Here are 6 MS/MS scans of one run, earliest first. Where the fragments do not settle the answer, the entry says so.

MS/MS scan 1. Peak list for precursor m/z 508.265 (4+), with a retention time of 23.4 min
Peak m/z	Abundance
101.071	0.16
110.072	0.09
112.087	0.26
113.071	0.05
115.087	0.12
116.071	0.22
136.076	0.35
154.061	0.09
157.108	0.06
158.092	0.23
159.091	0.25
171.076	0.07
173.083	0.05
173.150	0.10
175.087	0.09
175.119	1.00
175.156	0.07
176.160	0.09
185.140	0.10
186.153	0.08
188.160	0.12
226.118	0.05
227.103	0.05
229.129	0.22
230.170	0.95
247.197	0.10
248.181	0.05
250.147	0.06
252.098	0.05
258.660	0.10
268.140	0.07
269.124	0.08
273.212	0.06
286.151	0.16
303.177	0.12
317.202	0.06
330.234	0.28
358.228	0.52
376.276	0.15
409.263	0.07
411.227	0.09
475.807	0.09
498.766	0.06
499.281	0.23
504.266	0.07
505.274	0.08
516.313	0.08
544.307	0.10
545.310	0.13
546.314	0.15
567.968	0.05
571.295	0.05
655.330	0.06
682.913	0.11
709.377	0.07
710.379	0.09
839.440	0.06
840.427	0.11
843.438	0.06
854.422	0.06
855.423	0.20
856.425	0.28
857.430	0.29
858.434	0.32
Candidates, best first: no reliable match

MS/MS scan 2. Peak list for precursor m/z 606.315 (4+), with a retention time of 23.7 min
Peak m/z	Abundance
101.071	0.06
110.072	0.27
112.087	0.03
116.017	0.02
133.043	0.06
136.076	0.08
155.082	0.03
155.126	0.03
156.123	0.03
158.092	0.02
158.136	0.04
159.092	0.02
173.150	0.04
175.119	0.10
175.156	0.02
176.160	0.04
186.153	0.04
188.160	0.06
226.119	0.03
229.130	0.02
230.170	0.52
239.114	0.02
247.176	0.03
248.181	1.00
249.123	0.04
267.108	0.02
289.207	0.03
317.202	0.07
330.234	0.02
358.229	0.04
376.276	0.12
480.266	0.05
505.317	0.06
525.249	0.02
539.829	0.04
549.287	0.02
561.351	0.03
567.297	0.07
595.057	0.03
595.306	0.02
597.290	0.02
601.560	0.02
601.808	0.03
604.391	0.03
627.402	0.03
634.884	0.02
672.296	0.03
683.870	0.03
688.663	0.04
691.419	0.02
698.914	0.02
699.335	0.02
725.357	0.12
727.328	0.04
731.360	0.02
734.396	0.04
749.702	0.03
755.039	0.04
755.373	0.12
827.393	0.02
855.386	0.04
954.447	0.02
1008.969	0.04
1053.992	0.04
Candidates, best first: no reliable match

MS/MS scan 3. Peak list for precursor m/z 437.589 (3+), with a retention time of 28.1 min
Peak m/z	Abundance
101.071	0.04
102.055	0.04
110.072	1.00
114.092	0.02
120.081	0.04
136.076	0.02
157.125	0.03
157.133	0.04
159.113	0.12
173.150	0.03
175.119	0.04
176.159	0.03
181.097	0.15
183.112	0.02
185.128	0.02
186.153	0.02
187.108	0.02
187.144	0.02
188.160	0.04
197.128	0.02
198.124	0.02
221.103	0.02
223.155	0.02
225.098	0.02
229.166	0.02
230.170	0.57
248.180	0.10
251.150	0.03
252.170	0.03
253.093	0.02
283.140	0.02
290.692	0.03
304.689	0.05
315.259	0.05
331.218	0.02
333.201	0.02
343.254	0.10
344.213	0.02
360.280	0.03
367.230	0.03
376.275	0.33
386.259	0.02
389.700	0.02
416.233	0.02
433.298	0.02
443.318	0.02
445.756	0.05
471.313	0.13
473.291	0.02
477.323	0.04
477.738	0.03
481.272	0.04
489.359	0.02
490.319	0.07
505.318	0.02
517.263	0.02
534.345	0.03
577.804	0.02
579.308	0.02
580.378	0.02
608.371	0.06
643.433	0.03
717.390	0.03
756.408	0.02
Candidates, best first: unknown

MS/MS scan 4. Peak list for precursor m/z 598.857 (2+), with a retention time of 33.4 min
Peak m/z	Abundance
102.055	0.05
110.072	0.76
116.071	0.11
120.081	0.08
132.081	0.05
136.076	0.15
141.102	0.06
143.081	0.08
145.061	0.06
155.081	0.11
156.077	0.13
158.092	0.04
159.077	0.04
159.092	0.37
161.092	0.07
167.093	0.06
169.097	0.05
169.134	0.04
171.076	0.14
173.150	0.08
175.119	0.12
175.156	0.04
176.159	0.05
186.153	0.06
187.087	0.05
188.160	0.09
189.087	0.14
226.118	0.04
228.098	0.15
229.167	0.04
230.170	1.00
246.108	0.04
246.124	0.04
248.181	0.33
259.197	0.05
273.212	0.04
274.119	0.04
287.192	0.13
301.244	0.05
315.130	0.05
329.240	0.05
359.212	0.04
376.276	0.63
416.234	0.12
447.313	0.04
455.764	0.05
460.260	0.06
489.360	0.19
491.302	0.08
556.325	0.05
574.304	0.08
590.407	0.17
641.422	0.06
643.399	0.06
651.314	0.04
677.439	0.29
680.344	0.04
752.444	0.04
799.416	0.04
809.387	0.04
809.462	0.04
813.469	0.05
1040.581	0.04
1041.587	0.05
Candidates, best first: unassigned

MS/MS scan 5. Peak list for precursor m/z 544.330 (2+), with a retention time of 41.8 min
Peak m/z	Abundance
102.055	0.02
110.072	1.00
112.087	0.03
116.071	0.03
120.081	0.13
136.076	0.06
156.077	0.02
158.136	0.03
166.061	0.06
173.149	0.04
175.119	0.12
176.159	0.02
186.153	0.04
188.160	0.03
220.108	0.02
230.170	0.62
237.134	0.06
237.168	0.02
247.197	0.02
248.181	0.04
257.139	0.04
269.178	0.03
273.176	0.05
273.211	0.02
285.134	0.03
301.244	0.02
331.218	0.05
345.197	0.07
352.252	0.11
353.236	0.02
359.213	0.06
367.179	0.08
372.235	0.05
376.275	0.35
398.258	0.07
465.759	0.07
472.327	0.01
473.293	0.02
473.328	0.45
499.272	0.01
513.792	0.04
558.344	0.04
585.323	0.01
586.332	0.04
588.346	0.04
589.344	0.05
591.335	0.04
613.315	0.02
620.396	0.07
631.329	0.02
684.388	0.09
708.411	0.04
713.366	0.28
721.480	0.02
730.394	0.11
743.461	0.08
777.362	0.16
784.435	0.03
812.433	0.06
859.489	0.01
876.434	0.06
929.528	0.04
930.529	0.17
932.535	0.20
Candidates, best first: no confident match

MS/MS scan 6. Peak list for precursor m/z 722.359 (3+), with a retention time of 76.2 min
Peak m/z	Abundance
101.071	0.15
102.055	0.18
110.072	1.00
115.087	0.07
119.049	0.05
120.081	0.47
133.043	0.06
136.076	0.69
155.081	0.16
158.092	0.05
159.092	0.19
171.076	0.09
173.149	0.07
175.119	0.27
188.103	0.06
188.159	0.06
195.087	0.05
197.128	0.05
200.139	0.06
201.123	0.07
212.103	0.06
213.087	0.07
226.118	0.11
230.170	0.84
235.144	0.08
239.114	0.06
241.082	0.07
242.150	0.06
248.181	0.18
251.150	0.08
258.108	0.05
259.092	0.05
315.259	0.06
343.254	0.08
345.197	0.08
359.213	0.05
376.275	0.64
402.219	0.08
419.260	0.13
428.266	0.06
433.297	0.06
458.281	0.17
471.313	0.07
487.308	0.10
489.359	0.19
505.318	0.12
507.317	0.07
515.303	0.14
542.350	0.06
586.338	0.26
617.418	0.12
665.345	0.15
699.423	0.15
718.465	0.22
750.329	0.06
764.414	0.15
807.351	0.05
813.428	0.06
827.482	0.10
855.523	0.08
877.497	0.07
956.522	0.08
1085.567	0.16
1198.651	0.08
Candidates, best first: none found

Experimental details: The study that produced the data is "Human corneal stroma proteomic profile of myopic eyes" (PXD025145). Sample species: Homo sapiens. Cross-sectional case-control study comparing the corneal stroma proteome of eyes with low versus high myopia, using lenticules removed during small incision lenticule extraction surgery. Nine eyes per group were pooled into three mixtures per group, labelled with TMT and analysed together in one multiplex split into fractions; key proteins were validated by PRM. Conditions of this sample: run type: fraction series; material: corneal stroma tissue (surgical lenticule); clinical group: myopia; tmt channels: low myopia (3 pools) and high myopia (3 pools); fraction: fraction 8. Digestion of the proteins employed trypsin. Spectra were acquired by HCD fragmentation; the instrument was Q Exactive.